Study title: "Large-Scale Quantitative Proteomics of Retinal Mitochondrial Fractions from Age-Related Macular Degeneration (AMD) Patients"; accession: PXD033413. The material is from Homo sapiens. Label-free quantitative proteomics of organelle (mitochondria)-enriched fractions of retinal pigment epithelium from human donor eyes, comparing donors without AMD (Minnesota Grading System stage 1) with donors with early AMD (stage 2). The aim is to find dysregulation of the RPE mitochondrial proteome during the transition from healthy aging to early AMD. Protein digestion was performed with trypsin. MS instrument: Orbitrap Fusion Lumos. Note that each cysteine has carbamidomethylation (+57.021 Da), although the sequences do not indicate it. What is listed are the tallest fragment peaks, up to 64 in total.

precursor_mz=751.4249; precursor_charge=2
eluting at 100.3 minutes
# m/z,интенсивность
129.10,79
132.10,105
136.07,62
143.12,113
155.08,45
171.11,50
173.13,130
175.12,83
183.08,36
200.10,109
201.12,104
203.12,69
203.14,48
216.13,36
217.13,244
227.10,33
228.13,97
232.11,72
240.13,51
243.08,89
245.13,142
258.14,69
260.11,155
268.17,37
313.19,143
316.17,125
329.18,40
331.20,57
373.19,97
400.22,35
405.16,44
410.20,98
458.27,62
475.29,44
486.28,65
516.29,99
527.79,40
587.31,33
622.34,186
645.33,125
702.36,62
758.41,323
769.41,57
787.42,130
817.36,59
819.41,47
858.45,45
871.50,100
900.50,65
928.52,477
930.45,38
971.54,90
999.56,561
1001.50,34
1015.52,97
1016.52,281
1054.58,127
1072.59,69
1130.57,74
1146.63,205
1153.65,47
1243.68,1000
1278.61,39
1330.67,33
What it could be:
- LSKEETVLATVQAL (secure)
Molecular formula: C66H116N16O23
Monoisotopic mass: 1500.8399 Da
Precursor error: -3.1 ppm
Species: Homo sapiens
Precursor neutral mass: 1500.835 Da
Specificity: one end was not made by the enzyme
Annotation: 132.10 (y1+), 173.13 (a2+), 201.12 (b2+), 203.14 (y2+), 313.19 (y3-H2O+), 331.20 (y3+), 486.28 (b9++), 527.79 (b10-H2O++), 587.31 (b5+), 769.41 (b7-H2O+), 787.42 (b7+), 900.50 (b8+), 971.54 (b9+), 1054.58 (b10-H2O+), 1072.59 (b10+), 1153.65 (b11-H2O+)